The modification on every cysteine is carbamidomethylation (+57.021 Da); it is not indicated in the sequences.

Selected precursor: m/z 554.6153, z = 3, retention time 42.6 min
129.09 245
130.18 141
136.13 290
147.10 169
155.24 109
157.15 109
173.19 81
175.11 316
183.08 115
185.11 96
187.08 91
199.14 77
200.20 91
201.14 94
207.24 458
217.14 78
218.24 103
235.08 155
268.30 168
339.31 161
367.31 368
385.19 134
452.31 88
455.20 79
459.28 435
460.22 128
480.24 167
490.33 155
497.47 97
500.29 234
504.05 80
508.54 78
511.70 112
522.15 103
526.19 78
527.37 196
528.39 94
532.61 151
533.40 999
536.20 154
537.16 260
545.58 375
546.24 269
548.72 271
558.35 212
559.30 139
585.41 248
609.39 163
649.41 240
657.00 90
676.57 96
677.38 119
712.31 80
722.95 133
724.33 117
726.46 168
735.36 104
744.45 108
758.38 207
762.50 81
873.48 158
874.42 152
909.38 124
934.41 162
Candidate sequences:
* ERLEQLREDQM[+15.9949]AK	0.99
Modified residues: oxidation on M11
Formula: C67H116N22O25S
Error: +2.3 ppm
Bond coverage: 6 of 12
Measured neutral mass: 1660.824 Da
Identified fragments: 548.72 precursor-H2O 3+, 585.41 b9 2+, 129.09 y1-H2O, 649.41 b10 2+, 147.10 y1, 385.19 b6 2+, 722.95 b11 2+, 218.24 y2, 201.14 y2-NH3, 200.20 b3 2+ or y2-H2O, 504.05 y8 2+

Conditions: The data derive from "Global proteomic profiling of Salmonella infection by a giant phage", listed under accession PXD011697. Species: Salmonella phage SPN3US. Digest: trypsin. The instrument was Orbitrap Fusion Lumos. Fragments were measured at unit resolution, so match them within 0.5 m/z.